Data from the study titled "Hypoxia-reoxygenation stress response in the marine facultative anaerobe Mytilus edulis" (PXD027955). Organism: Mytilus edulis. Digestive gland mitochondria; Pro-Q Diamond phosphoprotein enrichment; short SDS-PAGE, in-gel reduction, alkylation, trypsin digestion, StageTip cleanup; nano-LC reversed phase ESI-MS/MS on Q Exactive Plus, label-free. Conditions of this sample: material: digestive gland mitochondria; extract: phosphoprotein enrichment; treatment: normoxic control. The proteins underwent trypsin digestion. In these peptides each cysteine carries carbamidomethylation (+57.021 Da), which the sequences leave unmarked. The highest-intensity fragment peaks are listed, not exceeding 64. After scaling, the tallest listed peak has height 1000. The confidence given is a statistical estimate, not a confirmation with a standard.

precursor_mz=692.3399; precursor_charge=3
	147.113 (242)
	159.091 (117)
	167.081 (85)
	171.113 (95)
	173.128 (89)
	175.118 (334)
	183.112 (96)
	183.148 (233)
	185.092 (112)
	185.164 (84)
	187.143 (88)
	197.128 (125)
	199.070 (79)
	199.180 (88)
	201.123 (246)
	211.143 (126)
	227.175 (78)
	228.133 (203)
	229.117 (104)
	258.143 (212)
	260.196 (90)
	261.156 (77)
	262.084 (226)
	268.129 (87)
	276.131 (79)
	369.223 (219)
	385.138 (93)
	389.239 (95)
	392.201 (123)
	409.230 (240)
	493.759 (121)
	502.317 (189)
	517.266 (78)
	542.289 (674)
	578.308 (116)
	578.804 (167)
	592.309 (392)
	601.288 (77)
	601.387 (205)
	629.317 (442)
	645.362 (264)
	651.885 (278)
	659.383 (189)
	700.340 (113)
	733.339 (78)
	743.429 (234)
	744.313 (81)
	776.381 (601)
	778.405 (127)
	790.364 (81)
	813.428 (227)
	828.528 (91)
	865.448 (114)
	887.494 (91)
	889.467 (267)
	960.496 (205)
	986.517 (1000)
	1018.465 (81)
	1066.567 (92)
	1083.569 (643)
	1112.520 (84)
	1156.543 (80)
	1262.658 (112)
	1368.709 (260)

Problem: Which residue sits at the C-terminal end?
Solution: The residue is arginine (R).

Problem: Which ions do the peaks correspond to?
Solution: 167.081 (int PS-H2O), 171.113 (int GI), 175.118 (y1), 183.148 (int IP-CO), 185.092 (int PS), 211.143 (int IP), 261.156 (int LF), 262.084 (b2), 276.131 (int FQ), 392.201 (y3-NH3), 409.230 (y3), 493.759 (y8++), 542.289 (y9++), 629.317 (y5), 776.381 (y6), 889.467 (y7), 986.517 (y8), 1083.569 (y9), 1368.709 (y12)

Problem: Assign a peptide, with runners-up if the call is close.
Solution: TCFQGIPSTPPLFGYPHR
How sure: high, 99%

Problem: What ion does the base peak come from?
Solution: At m/z 986.517 the ion is y8, which denotes the last 8 residues (PLFGYPHR), charge 1+.

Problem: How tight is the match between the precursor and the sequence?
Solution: The m/z should be 692.3438 in theory, so the error is -5.6 ppm.